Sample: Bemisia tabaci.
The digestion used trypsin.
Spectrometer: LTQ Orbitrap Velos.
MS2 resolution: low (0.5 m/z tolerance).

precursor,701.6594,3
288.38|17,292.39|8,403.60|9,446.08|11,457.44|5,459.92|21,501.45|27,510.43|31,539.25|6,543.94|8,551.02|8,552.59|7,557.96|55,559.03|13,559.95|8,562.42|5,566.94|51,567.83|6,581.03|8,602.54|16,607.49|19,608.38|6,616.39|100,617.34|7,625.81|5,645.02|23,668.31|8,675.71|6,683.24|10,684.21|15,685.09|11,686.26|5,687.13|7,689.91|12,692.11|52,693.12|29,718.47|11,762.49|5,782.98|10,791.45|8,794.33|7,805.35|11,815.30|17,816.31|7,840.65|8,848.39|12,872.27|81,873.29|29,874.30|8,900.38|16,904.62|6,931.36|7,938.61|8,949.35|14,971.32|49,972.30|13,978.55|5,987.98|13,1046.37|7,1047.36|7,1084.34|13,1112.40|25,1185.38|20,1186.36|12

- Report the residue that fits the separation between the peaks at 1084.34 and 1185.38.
  The match is threonine (T): gap 101.04, residue mass 101.05.

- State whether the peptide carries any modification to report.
  Yes, specifically methylthio (MMTS) blocking on C17.

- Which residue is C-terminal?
  Lysine (K)

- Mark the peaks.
  539.25 = y4; 815.30 = y6 +FE; 872.27 = y7 +G; 971.32 = y8 +V; 1084.34 = y9 +I; 1185.38 = y10 +T; 987.98 = y17++; 581.03 = b5; 805.35 = b7 +SH; 403.60 = b7++; 459.92 = b8++ +I; 510.43 = b9++ +T; 566.94 = b10++ +I; 616.39 = b11++ +V; 645.02 = b12++ +G; 782.98 = b14++ +FE; 840.65 = b15++ +D; 904.62 = b16++ +Q; 900.38 = b8-H2O; 501.45 = b9-H2O++; 557.96 = b10-H2O++; 607.49 = b11-H2O++; 668.31 = b6 or y5; 718.47 = y12++ or b13++; 816.31 = y6 iso1; 873.29 = y7 iso1; 972.30 = y8 iso1; 1186.36 = y10 iso1

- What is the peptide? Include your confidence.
  KGEHESHITIVGFEDQC[+45.9877]K, 99%

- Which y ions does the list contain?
  y4, y6, y7, y8, y9, y10 and y17.

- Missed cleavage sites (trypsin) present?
  missed=1; after K1.

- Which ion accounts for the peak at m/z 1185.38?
  The identity of the m/z 1185.38 peak is y10: the last 10 residues (TIVGFEDQCK), charge 1+.